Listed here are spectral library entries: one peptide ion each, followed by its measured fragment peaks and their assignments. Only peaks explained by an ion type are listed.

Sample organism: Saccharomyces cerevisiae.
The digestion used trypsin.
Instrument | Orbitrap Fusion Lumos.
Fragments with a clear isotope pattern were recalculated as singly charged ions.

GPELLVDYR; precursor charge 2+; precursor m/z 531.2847
338.183  1000 (y2+)
665.363  901 (y5+)
778.447  642 (y6+)
284.124  560 (b3+)
907.489  498 (y7+)
552.279  479 (y4+)
328.187  167 (int. LVD)
185.165  165 (int. LV-CO)
397.209  160 (b4+)
369.214  153 (a4+)
453.210  148 (y3+)
889.479  116 (y7-H2O+)
256.129  102 (a3+)
227.103  88 (int. PE)
243.134  88 (int. EL)
213.160  69 (int. LV)
199.108  64 (int. PE-CO)
502.775  62 (y8++)
340.187  61 (int. PEL)
321.156  53 (y2-NH3+)
Assignment confidence: very high, 99%

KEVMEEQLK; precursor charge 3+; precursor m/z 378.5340
357.214  1000 (b3+)
628.332  495 (y5-H2O+)
371.229  467 (y3-NH3+)
369.141  442 (int. EEQ-H2O)
646.341  406 (y5+)
339.203  313 (b3-H2O+)
260.197  275 (y2+)
499.288  270 (y4-H2O+)
240.134  267 (b2-H2O+)
488.255  266 (b4+)
370.244  245 (y3-H2O+)
258.145  223 (b2+)
517.299  206 (y4+)
240.098  190 (int. EQ-H2O)
340.187  186 (b3-NH3+)
258.108  167 (int. EQ)
329.218  115 (a3+)
617.297  112 (b5+)
241.118  100 (b2-NH3+)
387.153  89 (int. EEQ)
Assignment confidence: very high, 99%

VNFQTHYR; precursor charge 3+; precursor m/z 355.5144
576.289  1000 (y4+)
704.348  545 (y5+)
338.182  508 (y2+)
687.322  484 (y5-NH3+)
475.241  476 (y3+)
965.464  167 (y7+)
343.672  110 (y5-H2O++)
321.153  104 (y2-NH3+)
238.124  102 (y3++)
686.340  87 (y5-H2O+)
Assignment confidence: very high, 99%